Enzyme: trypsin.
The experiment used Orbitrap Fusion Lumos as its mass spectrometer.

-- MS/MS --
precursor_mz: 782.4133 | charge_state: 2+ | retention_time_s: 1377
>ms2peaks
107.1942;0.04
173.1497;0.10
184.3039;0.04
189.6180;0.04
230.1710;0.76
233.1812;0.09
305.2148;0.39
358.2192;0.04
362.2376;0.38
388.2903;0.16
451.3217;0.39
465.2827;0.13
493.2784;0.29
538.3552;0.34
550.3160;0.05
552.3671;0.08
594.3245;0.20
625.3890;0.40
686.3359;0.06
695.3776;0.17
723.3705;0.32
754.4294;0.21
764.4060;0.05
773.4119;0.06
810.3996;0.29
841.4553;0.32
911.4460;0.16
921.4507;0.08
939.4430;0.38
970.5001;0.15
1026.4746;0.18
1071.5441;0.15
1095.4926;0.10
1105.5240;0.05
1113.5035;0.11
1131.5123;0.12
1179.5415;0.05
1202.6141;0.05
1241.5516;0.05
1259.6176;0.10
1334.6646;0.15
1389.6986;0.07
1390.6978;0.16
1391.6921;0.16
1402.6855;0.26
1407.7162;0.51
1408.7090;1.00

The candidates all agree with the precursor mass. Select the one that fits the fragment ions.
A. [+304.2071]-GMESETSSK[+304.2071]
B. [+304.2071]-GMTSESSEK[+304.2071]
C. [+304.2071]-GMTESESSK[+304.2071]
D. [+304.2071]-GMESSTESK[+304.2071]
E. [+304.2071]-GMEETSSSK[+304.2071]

[+304.2071]-GMTESESSK[+304.2071], choice C. Number of matched b and y ions: 9 for A, 9 for B, 15 for C, 7 for D and 9 for E.

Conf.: 99%
Labelled peaks: 305.21: tag ion; 362.24: b1; 451.32: y1; 465.28: a2; 493.28: b2; 538.36: y2; 594.32: b3; 625.39: y3; 695.38: a4; 723.37: b4; 754.43: y4; 773.41: precursor-H2O++; 810.40: b5; 841.46: y5; 911.45: a6; 939.44: b6; 970.50: y6; 1026.47: b7; 1071.54: y7; 1095.49: b8-H2O; 1113.50: b8